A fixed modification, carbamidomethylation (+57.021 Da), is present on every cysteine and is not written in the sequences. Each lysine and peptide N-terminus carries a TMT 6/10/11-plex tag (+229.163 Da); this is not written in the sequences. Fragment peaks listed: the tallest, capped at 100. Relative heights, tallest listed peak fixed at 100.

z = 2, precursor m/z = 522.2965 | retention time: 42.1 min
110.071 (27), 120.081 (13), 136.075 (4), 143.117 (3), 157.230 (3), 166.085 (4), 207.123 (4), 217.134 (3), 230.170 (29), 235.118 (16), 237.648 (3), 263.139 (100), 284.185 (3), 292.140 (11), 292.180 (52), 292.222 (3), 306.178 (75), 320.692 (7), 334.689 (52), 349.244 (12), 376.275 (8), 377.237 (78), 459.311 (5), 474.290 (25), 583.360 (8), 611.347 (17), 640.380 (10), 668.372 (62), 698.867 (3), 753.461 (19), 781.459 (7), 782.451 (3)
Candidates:
1. FPHGIPF (prob. 99%)
PTMs: only the fixed ones
Chemical formula: C50[13C]4H75N10[15N]O10
Theoretical neutral mass: 1042.5803 Da
Intensity explained: 72%
Bond coverage: 6 of 6
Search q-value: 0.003
From protein: Alpha-N-acetylgalactosaminidase (NAGA, P17050)
Taxon: Homo sapiens
Neutral mass: 1042.578 Da
Order not shown by the fragments: none
Peak assignments: 110.07 Imm-H, 120.08 Imm-F, 166.09 y1, 207.12 int PH-CO, 230.17 intact tag, 235.12 int PH, 263.14 y2, 292.14 int PHG, 334.69 b4++, 349.24 a1, 377.24 b1, 474.29 b2, 583.36 a3, 611.35 b3, 668.37 b4, 753.46 a5, 781.46 b5

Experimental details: The sample material stems from Homo sapiens. Vitreous lysed with protease and phosphatase inhibitors, acetone-precipitated, trypsin-digested, TMT-labelled, high-pH RP fractionated into 9 fractions, IMAC phosphopeptide enrichment; nanoLC-MS/MS on Orbitrap Exploris 480 with FAIMS, DDA HCD. Sample conditions: material: vitreous humor. Protease used: trypsin. The instrument was Orbitrap Exploris 480, and the fragmentation method was HCD.